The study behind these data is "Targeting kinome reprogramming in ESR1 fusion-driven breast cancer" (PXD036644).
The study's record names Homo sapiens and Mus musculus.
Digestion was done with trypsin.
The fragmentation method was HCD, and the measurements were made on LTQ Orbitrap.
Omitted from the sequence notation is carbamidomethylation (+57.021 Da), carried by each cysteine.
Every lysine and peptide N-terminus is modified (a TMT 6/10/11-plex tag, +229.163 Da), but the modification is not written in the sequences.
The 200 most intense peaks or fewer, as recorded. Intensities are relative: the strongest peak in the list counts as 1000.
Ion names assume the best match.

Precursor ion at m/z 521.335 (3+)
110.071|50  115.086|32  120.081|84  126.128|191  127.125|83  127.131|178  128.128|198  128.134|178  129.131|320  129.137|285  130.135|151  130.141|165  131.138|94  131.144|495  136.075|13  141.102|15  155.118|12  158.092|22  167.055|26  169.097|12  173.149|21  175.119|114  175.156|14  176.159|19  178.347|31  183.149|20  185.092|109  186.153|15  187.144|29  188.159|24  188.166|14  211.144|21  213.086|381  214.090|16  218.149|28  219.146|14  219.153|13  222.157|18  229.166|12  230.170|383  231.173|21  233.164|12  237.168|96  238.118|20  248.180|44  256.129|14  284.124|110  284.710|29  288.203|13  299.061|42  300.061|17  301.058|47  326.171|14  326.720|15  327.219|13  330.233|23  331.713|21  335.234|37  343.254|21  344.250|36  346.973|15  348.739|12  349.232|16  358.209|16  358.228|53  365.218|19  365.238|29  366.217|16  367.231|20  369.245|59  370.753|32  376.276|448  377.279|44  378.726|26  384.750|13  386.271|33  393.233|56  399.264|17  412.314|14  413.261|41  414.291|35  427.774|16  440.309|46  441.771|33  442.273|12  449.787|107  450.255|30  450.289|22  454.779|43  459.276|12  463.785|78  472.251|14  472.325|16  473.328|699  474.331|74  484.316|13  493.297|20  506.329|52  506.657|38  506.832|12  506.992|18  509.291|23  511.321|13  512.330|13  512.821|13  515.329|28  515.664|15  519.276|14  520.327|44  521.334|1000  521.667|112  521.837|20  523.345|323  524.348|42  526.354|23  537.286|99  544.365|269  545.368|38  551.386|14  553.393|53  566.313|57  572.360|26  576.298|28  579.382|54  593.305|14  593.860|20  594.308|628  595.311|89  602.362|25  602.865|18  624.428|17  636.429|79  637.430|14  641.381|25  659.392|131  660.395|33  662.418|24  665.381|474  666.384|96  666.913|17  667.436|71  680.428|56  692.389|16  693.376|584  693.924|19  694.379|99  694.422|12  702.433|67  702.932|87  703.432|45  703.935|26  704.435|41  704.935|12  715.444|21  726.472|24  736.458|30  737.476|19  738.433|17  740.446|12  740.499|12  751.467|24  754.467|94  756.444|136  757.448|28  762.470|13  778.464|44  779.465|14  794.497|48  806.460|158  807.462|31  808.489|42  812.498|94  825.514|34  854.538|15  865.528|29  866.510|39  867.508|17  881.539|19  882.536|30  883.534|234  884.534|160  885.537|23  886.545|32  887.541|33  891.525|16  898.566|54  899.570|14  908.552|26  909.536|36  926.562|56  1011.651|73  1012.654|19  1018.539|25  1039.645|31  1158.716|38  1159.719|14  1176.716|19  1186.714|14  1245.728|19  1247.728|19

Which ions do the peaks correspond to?
376.276 y1
523.345 y2
636.429 y3
737.476 y4
369.245 y4++
794.497 y5
865.528 y6
1176.716 y9
386.271 b1
349.232 b4++
384.750 b5++
825.514 b6
413.261 b6++
926.562 b7
463.785 b7++
1039.645 b8
1186.714 b9
593.860 b9++
1158.716 y9-H2O
579.382 b3-NH3
680.428 b4-NH3
751.467 b5-NH3
808.489 b6-NH3
908.552 b7-H2O
909.536 b7-NH3
454.779 b7-H2O++
511.321 b8-H2O++
898.566 a7
1011.651 a8
515.329 precursor-H2O+++
521.334 precursor+++
120.081 immonium F
230.170 tag ion
126.128 reporter ion
127.125 reporter ion
127.131 reporter ion
128.128 reporter ion
128.134 reporter ion
129.131 reporter ion
129.137 reporter ion
130.135 reporter ion
130.141 reporter ion
131.138 reporter ion
131.144 reporter ion
231.173 tag ion isotope
377.279 y1 isotope
515.664 precursor-H2O+++ isotope
521.667 precursor+++ isotope
524.348 y2 isotope
637.430 y3 isotope
899.570 a7 isotope
1012.654 a8 isotope
1159.719 y9-H2O isotope

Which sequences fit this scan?
RPLTAGTLFK
Estimated probability: 0.90

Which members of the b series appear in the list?
b1, b4, b5, b6, b7, b8 and b9.

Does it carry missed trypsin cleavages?
No.

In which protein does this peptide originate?
Unconventional myosin-Ig (MYO1G, B0I1T2, Homo sapiens), residues 572 to 581; number of other genes with the same peptide: 1.

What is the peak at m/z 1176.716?
It is y9 at m/z 1176.716: the last 9 residues (PLTAGTLFK), charge 1+.